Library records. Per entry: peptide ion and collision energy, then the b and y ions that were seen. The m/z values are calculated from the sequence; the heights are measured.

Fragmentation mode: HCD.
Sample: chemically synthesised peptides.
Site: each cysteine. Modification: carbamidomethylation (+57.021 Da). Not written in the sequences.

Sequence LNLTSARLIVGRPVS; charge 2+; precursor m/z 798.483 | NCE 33
228.134=599 b2
302.171=400 y3
647.901=999 b12(2+)
745.962=400 b14(2+)

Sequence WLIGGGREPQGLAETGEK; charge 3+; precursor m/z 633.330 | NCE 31
147.113=60 y1
276.155=20 y2
300.171=290 b2
333.177=50 y3
413.255=10 b3
434.225=100 y4
435.235=20 b8(2+)
563.267=40 y5
632.844=20 b12(2+)
634.304=70 y6
686.347=20 y13(2+)
714.857=90 y14(2+)
743.368=669 y15(2+)
799.910=999 y16(2+)
804.410=40 y8
856.452=190 y17(2+)
966.516=10 b9
1029.521=40 y10

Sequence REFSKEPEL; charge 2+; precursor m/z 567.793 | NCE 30
132.102=30 y1
261.145=50 y2
358.197=639 y3
389.198=70 b6(2+)
433.219=40 b3
437.725=250 b7(2+)
487.240=20 y4
502.246=509 b8(2+)
520.251=70 b4
648.346=320 b5
777.389=999 b6
1003.484=30 b8

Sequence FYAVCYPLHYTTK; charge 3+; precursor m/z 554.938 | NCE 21
311.139=210 b2
382.176=60 b3
430.237=10 y7(2+)
511.769=10 y8(2+)
512.271=20 y4
591.784=150 y9(2+)
641.318=160 y10(2+)
676.837=999 y11(2+)
758.369=140 y12(2+)
859.467=50 y7
1022.531=20 y8
1182.561=10 y9

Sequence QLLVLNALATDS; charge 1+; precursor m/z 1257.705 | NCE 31
242.150=492 b2
322.124=45 y3
355.234=999 b3
393.162=60 y4
454.302=626 b4
506.246=75 y5
567.386=179 b5
681.429=119 b6
752.466=418 b7
804.410=45 y8
865.551=134 b8
936.588=75 b9

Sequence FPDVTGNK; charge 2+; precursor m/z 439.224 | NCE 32
147.113=70 y1
245.128=60 b2
261.156=70 y2
318.177=130 y3
360.155=60 b3
365.690=999 y7(2+)
419.225=280 y4
459.224=20 b4
518.293=260 y5
633.320=559 y6
730.373=370 y7

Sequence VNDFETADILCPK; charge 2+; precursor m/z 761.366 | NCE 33
147.113=160 y1
214.119=480 b2
244.166=899 y2
329.146=949 b3
404.196=999 y3
476.214=30 b4
517.280=400 y4
605.257=30 b5
630.364=330 y5
745.391=350 y6
816.428=370 y7
892.368=30 b8
917.476=709 y8
1046.519=460 y9
1193.587=240 y10
1308.614=230 y11
1422.657=30 y12

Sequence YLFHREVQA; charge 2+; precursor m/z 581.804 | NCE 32
218.114=80 y2
277.155=290 b2
370.196=120 y6(2+)
423.716=150 b6(2+)
424.223=50 b3
443.730=220 y7(2+)
473.251=130 b7(2+)
500.272=110 y8(2+)
537.280=180 b8(2+)
602.326=180 y5
717.383=40 b5
739.385=519 y6
846.426=120 b6
886.453=999 y7
945.494=190 b7
999.537=100 y8

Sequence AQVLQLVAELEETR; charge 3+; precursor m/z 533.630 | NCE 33
175.119=30 y1
200.103=20 b2
276.167=100 y2
299.171=10 b3
405.209=20 y3
412.255=10 b4
534.252=999 y4
540.314=10 b5
647.336=30 y5
653.398=20 b6
776.378=20 y6
847.416=50 y7

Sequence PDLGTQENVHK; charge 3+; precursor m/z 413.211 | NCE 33
147.113=300 y1
213.087=999 b2
249.145=40 y4(2+)
284.172=739 y2
326.171=360 b3
377.696=30 y6(2+)
383.193=240 b4
383.240=170 y3
428.220=50 y7(2+)
456.730=110 y8(2+)
484.240=120 b5
497.283=310 y4
513.272=20 y9(2+)
570.786=20 y10(2+)
612.299=60 b6
626.326=370 y5
741.341=30 b7
754.384=110 y6
855.432=50 y7
912.453=210 y8

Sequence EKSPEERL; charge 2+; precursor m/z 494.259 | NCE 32
258.145=80 b2
288.203=40 y2
322.174=150 y5(2+)
345.177=130 b3
365.690=30 y6(2+)
417.246=160 y3
428.712=50 b7(2+)
429.738=60 y7(2+)
546.288=90 y4
643.341=879 y5
730.373=999 y6
858.468=10 y7

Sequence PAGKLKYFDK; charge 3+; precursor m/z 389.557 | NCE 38
147.113=929 y1
169.097=360 b2
226.119=380 b3
262.140=999 y2
354.214=120 b4
409.208=719 y3
467.298=60 b5
499.787=50 y8(2+)
572.271=519 y4
700.366=310 y5
813.451=220 y6